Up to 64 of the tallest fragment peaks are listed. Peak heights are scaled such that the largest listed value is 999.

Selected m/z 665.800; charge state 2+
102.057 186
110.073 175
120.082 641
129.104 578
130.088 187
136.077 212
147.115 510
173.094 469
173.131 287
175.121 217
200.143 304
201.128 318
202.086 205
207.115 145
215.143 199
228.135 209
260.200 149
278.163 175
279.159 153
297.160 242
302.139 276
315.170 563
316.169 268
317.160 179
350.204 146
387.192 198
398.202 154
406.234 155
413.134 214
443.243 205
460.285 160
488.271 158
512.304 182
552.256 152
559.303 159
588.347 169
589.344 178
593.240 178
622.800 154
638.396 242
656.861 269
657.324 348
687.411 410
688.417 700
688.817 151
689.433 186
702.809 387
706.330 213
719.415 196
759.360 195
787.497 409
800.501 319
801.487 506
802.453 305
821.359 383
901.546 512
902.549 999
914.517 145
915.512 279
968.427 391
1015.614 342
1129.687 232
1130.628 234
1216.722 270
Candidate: GASFFDIEEC[Carbamidomethyl]R [0.90]
Modifications: carbamidomethylation on C10; Calculated monoisotopic mass: 1329.5660 Da; Share of listed intensity explained: 12%; Backbone bonds with an ion: 5 of 10; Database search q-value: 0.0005; Source protein: Thiosulfate sulfurtransferase (TST, Q16762); Termini: one end was not made by the enzyme; Residues the ladder does not order: G1-F4, E8-C10
Annotated peaks: 102.057 imm E; 120.082 imm F; 175.121 y1; 593.240 y4; 706.330 y5; 821.359 y6; 968.427 y7

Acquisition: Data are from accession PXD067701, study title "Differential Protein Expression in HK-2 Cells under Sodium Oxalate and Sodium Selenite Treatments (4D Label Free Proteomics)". The material is from Homo sapiens. Experimental condition: strain: HK-2; material: cells. Digested with trypsin. Instrument: Q Exactive, HCD.